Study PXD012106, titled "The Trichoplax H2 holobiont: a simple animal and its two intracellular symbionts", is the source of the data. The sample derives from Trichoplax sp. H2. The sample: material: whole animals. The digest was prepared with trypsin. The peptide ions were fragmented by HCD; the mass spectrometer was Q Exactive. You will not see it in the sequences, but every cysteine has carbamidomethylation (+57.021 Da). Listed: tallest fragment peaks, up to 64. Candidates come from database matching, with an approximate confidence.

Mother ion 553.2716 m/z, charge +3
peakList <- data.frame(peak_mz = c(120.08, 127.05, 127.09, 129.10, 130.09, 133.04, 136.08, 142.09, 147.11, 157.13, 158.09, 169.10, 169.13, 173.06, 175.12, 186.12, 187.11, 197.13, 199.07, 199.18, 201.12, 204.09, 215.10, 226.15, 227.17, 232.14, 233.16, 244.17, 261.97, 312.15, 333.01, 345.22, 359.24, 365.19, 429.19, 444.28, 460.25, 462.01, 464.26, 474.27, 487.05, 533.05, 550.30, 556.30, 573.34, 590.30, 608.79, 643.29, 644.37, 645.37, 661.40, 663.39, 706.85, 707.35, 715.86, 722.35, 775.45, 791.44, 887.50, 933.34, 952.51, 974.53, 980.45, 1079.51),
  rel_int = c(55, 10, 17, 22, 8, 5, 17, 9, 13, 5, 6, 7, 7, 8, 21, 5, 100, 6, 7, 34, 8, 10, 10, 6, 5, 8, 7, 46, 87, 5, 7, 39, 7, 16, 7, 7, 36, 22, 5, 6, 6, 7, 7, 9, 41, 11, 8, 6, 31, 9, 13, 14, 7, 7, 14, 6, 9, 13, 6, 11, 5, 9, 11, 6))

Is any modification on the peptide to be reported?
No modifications to list.

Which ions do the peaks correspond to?
- 147.11: y1 +K
- 244.17: y2 +P
- 590.30: y5 +CSV
- 980.45: y9
- 1079.51: y10 +V
- 608.79: y11 2+ +H
- 722.35: y13 2+ +LN
- 215.10: b2 +DV
- 129.10: y1-H2O
- 130.09: y1-NH3
- 226.15: y2-H2O
- 187.11: a2
- 365.19: int. LNH
- 464.26: int. VLNH
- 120.08: F immonium
- 133.04: C(cam) immonium

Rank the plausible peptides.
DVLNHVGDAFCSVPK
Confidence in the match: 99%
Apparently also in the isolation window: IIGFDHSATQIDLAR/3 at m/z 552.96, with y1 175.12, b2 227.17, y3 359.24, y4 474.27, y8 887.50, y9 974.53